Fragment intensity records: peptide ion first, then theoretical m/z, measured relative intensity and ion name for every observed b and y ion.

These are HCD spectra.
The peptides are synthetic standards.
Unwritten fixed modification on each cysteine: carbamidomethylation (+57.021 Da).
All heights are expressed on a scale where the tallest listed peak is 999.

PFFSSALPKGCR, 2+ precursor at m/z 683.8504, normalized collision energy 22
175.119 49 y1
245.128 330 b2
392.197 187 b3
479.229 120 b4
488.256 35 y9^2
488.269 35 b9^2
561.790 527 y10^2
566.261 60 b5
617.319 999 y5
635.324 236 y11^2
637.298 178 b6
730.403 276 y6
750.382 366 b7
801.440 219 y7
888.472 148 y8
975.504 334 y9
1122.572 269 y10
1269.641 31 y11

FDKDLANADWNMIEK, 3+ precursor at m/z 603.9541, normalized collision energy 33
147.113 514 y1
263.103 209 b2
276.155 455 y2
345.676 48 b6^2
389.239 420 y3
391.198 93 b3
402.698 260 b7^2
410.705 69 y6^2
438.217 84 b8^2
468.218 35 y7^2
506.225 380 b4
520.280 439 y4
588.770 21 b10^2
619.309 404 b5
634.323 883 y5
690.346 581 b6
774.380 62 y13^2
804.389 271 b7
820.402 999 y6
831.893 42 y14^2
875.426 56 b8
935.429 696 y7
990.453 196 b9
1006.466 263 y8
1120.509 84 y9
1290.575 15 b11

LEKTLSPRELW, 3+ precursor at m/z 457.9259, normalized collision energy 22
205.097 340 y1
243.134 92 b2
293.184 15 b5^2
302.166 3 y4^2
318.181 22 y2
336.700 100 b6^2
350.692 161 y5^2
371.229 17 b3
394.208 50 y6^2
447.224 3 y3
450.751 2 y7^2
463.277 107 b8^2
472.277 30 b4
501.274 6 y8^2
527.798 148 b9^2
565.322 249 y9^2
584.340 999 b10^2
603.325 25 y4
629.843 342 y10^2
672.393 48 b6
700.378 401 y5
787.410 70 y6
900.494 8 y7
925.547 28 b8
1001.541 20 y8
1054.589 10 b9

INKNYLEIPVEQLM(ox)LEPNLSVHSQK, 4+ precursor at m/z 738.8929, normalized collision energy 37
147.113 109 y1
228.134 111 b2
275.171 59 y2
299.669 23 y5^2
356.229 82 b3
362.203 244 y3
399.727 23 y7^2
438.235 45 b7^2
470.272 125 b4
499.262 582 y4
505.275 260 y9^2
598.331 175 y5
626.338 28 y11^2
633.336 182 b5
685.363 336 y6
746.420 150 b6
798.447 126 y7
828.433 95 y21^3
864.456 60 b22^3
875.462 386 b7
912.490 128 y8
972.511 46 b16^2
983.009 44 y17^2
988.546 152 b8
1009.543 999 y9
1138.585 213 y10
1251.669 155 y11
1398.705 49 y12

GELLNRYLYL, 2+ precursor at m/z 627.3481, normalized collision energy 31
132.102 144 y1
187.071 250 b2
295.165 590 y2
300.155 250 b3
841.457 546 y6
846.447 275 b7
954.541 380 y7
959.531 999 b8
1067.625 250 y8
1122.594 442 b9

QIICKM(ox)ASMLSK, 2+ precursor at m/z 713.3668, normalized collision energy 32
147.113 779 y1
234.145 944 y2
242.150 999 b2
347.229 281 y3
355.234 366 b3
536.253 529 y9^2
592.795 494 y10^2
649.337 367 y11^2
783.374 750 y7
911.469 589 y8
1071.500 975 y9
1184.584 750 y10

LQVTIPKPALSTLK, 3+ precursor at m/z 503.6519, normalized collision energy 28
147.113 189 y1
242.150 541 b2
260.197 111 y2
341.218 60 b3
365.229 155 y7^2
442.266 54 b4
477.803 317 y9^2
534.345 108 y10^2
584.869 257 y11^2
634.403 999 y12^2
698.432 304 y13^2
729.451 284 y7
954.598 250 y9

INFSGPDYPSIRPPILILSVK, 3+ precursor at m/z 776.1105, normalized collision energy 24
147.113 27 y1
228.134 917 b2
246.181 20 y2
333.213 18 y3
375.203 298 b3
446.297 15 y4
462.235 142 b4
519.256 71 b5
568.382 20 y10^2
624.924 9 y11^2
668.440 9 y12^2
716.966 356 y13^2
731.336 25 b7
798.498 269 y14^2
856.011 20 y15^2
884.475 17 b16^2
894.399 21 b8
904.538 641 y16^2
933.048 989 y17^2
976.564 999 y18^2
979.655 19 y9
1050.099 903 y19^2
1107.120 147 y20^2

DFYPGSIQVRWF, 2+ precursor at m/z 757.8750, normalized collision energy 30
166.086 47 y1
263.103 447 b2
352.166 16 y2
426.166 45 b3
508.267 117 y3
545.296 999 y9^2
607.335 94 y4
626.827 164 y10^2
735.394 191 y5
848.478 99 y6
935.510 105 y7
992.531 243 y8
1089.584 960 y9
1163.584 14 b10
1252.647 39 y10

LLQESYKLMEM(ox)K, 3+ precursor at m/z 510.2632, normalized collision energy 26
147.113 65 y1
227.175 226 b2
294.148 69 y2
355.234 32 b3
398.209 13 y6^2
423.191 37 y3
479.740 11 y7^2
484.277 11 b4
488.279 15 b8^2
523.256 100 y8^2
554.231 65 y4
587.778 234 y9^2
651.807 999 y10^2
667.315 84 y5
691.838 9 b11^2
708.349 542 y11^2
795.410 36 y6
958.474 13 y7
1045.506 55 y8
1174.548 31 y9

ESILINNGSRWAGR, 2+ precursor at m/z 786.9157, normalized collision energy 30
175.119 493 y1
217.082 106 b2
232.140 104 y2
303.178 101 y3
330.166 634 b3
443.250 376 b4
489.257 237 y4
671.349 222 b12^2
678.878 78 y12^2
722.394 999 y13^2
732.390 68 y6
1017.497 78 y9
1084.575 171 b10
1130.581 74 y10
1398.712 106 b13

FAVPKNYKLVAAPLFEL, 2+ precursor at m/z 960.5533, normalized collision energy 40
132.102 57 y1
219.113 999 b2
318.181 89 b3
408.213 52 y3
415.234 11 b4
521.297 9 y4
531.311 14 b9^2
618.350 104 y5
632.371 22 y11^2
657.372 58 b6
689.387 28 y6
689.392 28 y12^2
760.424 22 y7
820.435 33 b7
948.530 12 b8
1061.614 31 b9
1160.683 12 b10
1231.720 11 b11
1302.757 12 b12

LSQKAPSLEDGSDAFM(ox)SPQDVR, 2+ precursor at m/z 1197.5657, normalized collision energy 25
175.119 113 y1
274.187 859 y2
329.182 93 b3
389.214 35 y3
457.277 362 b4
528.314 999 b5
614.326 152 y5
625.367 39 b6
701.358 136 y6
712.399 33 b7
825.483 125 b8
848.393 60 y7
933.912 39 y17^2
954.525 89 b9
969.431 72 y18^2
995.461 65 y8
1033.478 171 y19^2
1066.499 276 y9
1069.552 403 b10
1097.508 167 y20^2
1141.024 64 y21^2
1181.526 27 y10
1213.606 38 b12
1268.558 22 y11
1325.579 463 y12
1328.633 163 b13
1440.606 95 y13
1546.738 46 b15
1569.649 82 y14
1682.733 44 y15
1693.774 31 b16
1769.765 31 y16
1780.806 37 b17
1866.817 527 y17
1937.854 153 y18

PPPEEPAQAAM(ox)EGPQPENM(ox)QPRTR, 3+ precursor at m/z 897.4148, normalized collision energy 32
175.119 629 y1
195.113 911 b2
265.164 125 y4^2
402.711 170 y6^2
421.208 269 b4
459.732 334 y7^2
529.320 233 y4
550.251 603 b5
572.780 358 y9^2
685.336 255 y11^2
713.846 999 y12^2
778.368 348 y13^2
887.404 201 y15^2
922.923 268 y16^2
1070.997 663 y19^2
1135.509 203 b11
1135.518 203 y20^2
1144.553 303 y9
1200.039 300 y21^2
1248.566 628 y22^2
1297.092 253 y23^2